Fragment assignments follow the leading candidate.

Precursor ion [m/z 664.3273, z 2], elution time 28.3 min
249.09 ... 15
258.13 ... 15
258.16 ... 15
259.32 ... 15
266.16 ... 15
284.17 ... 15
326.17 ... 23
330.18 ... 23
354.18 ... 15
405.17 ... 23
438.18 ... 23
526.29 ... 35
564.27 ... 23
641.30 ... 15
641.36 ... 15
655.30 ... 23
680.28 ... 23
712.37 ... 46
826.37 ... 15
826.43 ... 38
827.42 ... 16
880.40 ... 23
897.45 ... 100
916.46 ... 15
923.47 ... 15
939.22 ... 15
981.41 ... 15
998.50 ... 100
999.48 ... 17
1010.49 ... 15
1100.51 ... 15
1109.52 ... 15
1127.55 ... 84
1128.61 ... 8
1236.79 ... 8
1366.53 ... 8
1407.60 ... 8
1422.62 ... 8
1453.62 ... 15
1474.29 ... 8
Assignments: 284.17 = y2 | 526.29 = y4 | 712.37 = y6 | 897.45 = y8 | 998.50 = y9 | 1127.55 = y10 | 564.27 = y10++ | 880.40 = y8-NH3 | 1109.52 = y10-H2O
Best match: SLETANADLEHK, very high
Elemental formula: C55H90N16O22
Error: -1.1 ppm
Intensity explained: 47%
Neutral mass: 1326.640 Da

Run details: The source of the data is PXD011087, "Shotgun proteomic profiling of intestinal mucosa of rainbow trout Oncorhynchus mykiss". Material from Oncorhynchus mykiss was analysed. Sample conditions: material: posterior intestinal mucosa; treatment: Yersinia ruckeri biotype 1 (CSF007-82) bath exposure; time: 3 days post exposure; extract: FASP tryptic digest. Protease for the digest: trypsin. Acquired on TripleTOF 5600.